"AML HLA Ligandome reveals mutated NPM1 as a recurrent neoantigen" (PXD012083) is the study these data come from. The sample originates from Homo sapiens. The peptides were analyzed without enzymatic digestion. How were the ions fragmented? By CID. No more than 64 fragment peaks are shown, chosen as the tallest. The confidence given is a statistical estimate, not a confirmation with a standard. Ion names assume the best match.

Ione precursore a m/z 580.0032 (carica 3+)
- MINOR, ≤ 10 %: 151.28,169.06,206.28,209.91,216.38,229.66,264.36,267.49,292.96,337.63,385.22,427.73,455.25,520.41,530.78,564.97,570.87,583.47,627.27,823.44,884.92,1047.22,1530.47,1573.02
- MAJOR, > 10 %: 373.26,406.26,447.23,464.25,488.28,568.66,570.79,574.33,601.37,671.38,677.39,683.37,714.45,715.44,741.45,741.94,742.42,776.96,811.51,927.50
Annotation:
- y7, 811.51
- y7 2+, 406.26
- y5, 601.37
- b10, 927.50
- y15 2+, 776.96
- y4, 488.28
- b14 2+, 683.37
- y14 2+ 13C, 741.94
- y3, 373.26
- y14 2+, 741.45
- y13 2+, 677.39
- b10 2+, 464.25
- precursor-NH3 3+, 574.33
- y6, 714.45
- b4, 385.22
- b10-H2O 2+, 455.25
Peptide: NAAKNKTGAAPIIDVVR
Match probability: 0.99
Modified residues: none; Formula: C75H132N24O23; Monoisotopic mass: 1736.9897 Da; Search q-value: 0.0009; Protein: Large ribosomal subunit protein uL15 (RPL27A, P46776); Observed mass: 1736.988 Da; Stretches of unproven order: N1-A2, N5-A10, V15-R17